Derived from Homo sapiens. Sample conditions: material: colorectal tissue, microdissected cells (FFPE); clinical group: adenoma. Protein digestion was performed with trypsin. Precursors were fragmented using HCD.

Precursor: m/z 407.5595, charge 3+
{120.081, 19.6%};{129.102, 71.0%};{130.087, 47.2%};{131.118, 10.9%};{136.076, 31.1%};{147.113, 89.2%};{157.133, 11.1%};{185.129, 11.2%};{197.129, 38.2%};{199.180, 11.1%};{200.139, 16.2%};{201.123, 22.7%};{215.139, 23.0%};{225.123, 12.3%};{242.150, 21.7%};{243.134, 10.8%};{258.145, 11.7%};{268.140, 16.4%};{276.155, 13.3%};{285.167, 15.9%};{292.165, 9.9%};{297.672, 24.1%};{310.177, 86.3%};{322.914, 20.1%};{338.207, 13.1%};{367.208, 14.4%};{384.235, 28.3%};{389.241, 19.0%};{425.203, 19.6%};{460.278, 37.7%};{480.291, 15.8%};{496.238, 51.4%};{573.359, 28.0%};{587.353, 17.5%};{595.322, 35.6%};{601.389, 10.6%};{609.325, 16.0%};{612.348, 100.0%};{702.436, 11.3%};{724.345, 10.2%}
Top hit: QRVLDIADYK
Est. probability: 99%
Mods: none | Formula: C54H89N15O17 | Monoisotopic mass: 1219.6561 Da | Share of listed intensity explained: 66% | Cleavages seen: 8 of 9 | Species: Homo sapiens | Measured neutral mass: 1219.657 Da | Order not fixed by the main ion series: Q1-R2
Marked peaks:
{120.081, 19.6%} ?;{129.102, 71.0%} y1-H2O;{130.087, 47.2%} y1-NH3;{131.118, 10.9%} ?;{136.076, 31.1%} imm. Y;{147.113, 89.2%} y1;{157.133, 11.1%} int. IA-CO;{185.129, 11.2%} int. IA;{197.129, 38.2%} ?;{199.180, 11.1%} ?;{200.139, 16.2%} ?;{201.123, 22.7%} ?;{215.139, 23.0%} ?;{225.123, 12.3%} ?;{242.150, 21.7%} ?;{243.134, 10.8%} ?;{258.145, 11.7%} ?;{268.140, 16.4%} b2-NH3;{276.155, 13.3%} ?;{285.167, 15.9%} b2;{292.165, 9.9%} y2-H2O;{297.672, 24.1%} b5-H2O++;{310.177, 86.3%} y2;{322.914, 20.1%} ?;{338.207, 13.1%} ?;{367.208, 14.4%} b3-NH3;{384.235, 28.3%} b3;{389.241, 19.0%} ?;{425.203, 19.6%} y3;{460.278, 37.7%} ?;{480.291, 15.8%} b4-NH3;{496.238, 51.4%} y4;{573.359, 28.0%} ?;{587.353, 17.5%} ?;{595.322, 35.6%} b5-NH3;{601.389, 10.6%} ?;{609.325, 16.0%} y5;{612.348, 100.0%} b5;{702.436, 11.3%} ?;{724.345, 10.2%} y6